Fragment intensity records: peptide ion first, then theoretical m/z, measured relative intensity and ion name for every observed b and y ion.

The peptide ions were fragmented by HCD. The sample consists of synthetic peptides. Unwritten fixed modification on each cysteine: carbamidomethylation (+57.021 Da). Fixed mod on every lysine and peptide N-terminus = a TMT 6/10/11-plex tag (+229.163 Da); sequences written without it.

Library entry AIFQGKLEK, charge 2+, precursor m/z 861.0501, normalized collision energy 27
- 301.207 | 0.62 <b1>
- 376.276 | 1.00 <y1>
- 414.291 | 0.88 <b2>
- 505.318 | 0.30 <y2>
- 516.845 | 0.15 <y5²⁺>
- 561.360 | 0.47 <b3>
- 580.874 | 0.15 <y6²⁺>
- 608.895 | 0.12 <b7²⁺>
- 618.402 | 0.31 <y3>
- 654.408 | 0.38 <y7²⁺>
- 673.416 | 0.55 <b8²⁺>
- 689.418 | 0.57 <b4>
- 710.950 | 0.59 <y8²⁺>
- 975.660 | 0.07 <y4>
- 1032.682 | 0.49 <y5>
- 1103.698 | 0.21 <b6>
- 1160.740 | 0.24 <y6>
- 1216.782 | 0.15 <b7>
- 1307.809 | 0.58 <y7>
- 1345.824 | 0.39 <b8>
- 1420.893 | 0.21 <y8>

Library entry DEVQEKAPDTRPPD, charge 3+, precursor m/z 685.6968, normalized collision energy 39
- 231.098 | 0.31 <y2>
- 328.150 | 0.67 <y3>
- 345.197 | 0.19 <b1>
- 474.240 | 0.22 <b2>
- 484.251 | 0.03 <y4>
- 573.308 | 0.15 <b3>
- 585.299 | 1.00 <y5>
- 594.337 | 0.23 <b6²⁺>
- 613.341 | 0.07 <y9²⁺>
- 629.856 | 0.25 <b7²⁺>
- 677.862 | 0.03 <y10²⁺>
- 678.382 | 0.03 <b8²⁺>
- 701.367 | 0.11 <b4>
- 735.896 | 0.57 <b9²⁺>
- 741.891 | 0.03 <y11²⁺>
- 786.419 | 0.06 <b10²⁺>
- 791.425 | 0.03 <y12²⁺>
- 797.379 | 0.10 <y7>
- 830.409 | 0.10 <b5>
- 855.947 | 0.09 <y13²⁺>
- 864.470 | 0.02 <b11²⁺>
- 868.416 | 0.06 <y8>

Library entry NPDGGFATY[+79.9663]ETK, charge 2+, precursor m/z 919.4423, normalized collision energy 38
- 344.213 | 1.00 <b1>
- 376.276 | 0.38 <y1>
- 441.266 | 0.07 <b2>
- 477.323 | 0.27 <y2>
- 556.293 | 0.51 <b3>
- 606.366 | 0.13 <y3>
- 613.314 | 0.07 <b4>
- 670.336 | 0.10 <b5>
- 747.839 | 0.03 <y11²⁺>
- 817.404 | 0.13 <b6>
- 849.396 | 0.09 <y4>
- 888.441 | 0.13 <b7>
- 950.443 | 0.13 <y5>
- 989.489 | 0.05 <b8>
- 1021.480 | 0.14 <y6>
- 1168.549 | 0.03 <y7>
- 1225.570 | 0.04 <y8>
- 1282.592 | 0.18 <y9>
- 1361.561 | 0.03 <b10>
- 1494.672 | 0.12 <y11>

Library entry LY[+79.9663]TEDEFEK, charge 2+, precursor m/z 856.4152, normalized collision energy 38
- 343.254 | 0.64 <b1>
- 376.276 | 1.00 <y1>
- 505.318 | 0.27 <y2>
- 586.284 | 0.31 <b2>
- 652.387 | 0.36 <y3>
- 687.332 | 0.10 <b3>
- 781.429 | 0.55 <y4>
- 896.456 | 0.21 <y5>
- 931.401 | 0.61 <b5>
- 1025.499 | 0.10 <y6>
- 1060.444 | 0.26 <b6>
- 1126.547 | 0.14 <y7>
- 1207.512 | 0.11 <b7>
- 1336.555 | 0.16 <b8>
- 1369.576 | 0.09 <y8>

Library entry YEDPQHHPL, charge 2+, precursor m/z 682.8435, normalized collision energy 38
- 229.155 | 0.31 <y2>
- 366.214 | 0.09 <y3>
- 393.234 | 0.06 <b1>
- 500.240 | 0.20 <b6²⁺>
- 503.272 | 0.01 <y4>
- 522.276 | 0.10 <b2>
- 568.770 | 0.06 <b7²⁺>
- 637.303 | 1.00 <b3>
- 728.384 | 0.05 <y6>
- 734.356 | 0.04 <b4>
- 862.414 | 0.57 <b5>
- 999.473 | 0.25 <b6>
- 1136.532 | 0.01 <b7>